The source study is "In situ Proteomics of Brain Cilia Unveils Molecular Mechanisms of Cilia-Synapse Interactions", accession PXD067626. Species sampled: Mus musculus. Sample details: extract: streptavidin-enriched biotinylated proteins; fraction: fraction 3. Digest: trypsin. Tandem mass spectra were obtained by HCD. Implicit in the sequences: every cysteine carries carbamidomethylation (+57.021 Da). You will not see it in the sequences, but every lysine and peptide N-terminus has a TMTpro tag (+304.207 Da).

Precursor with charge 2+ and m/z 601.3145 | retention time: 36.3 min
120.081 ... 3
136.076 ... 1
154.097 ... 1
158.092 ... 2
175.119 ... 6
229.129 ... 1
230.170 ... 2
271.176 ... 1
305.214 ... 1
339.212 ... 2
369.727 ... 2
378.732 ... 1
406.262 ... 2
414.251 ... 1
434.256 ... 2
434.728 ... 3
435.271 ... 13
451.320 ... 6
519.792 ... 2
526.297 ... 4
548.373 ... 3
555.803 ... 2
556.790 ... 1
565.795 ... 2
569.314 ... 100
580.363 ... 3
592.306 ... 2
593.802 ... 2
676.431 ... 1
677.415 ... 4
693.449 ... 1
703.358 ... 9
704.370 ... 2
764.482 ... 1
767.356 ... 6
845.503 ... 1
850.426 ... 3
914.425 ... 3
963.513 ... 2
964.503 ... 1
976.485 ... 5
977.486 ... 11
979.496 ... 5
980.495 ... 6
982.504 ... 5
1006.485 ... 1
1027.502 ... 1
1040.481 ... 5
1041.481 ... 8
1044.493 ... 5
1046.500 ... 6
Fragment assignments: y1 +R at 175.119; y3 +FL at 435.271; b1 +E at 434.256; b4 +M[Oxidation]AD at 767.356; b5 +F at 914.425; b6 +L at 1027.502; y1-NH3 at 158.092; y2-NH3 at 271.176; y6-CH4SO at 704.370; b4-CH4SO at 703.358; b5-CH4SO at 850.426; b6-CH4SO at 963.513; a1 at 406.262; p-CH4SO++ at 569.314; p-H2O++ at 592.306; imm. F at 120.081; cleaved tag at 305.214
Best candidate: EM[Oxidation]ADFLR
Confidence: toss-up
Competing matches: EEM[Oxidation]GFLR - toss-up
Neutral mass: 1200.614 Da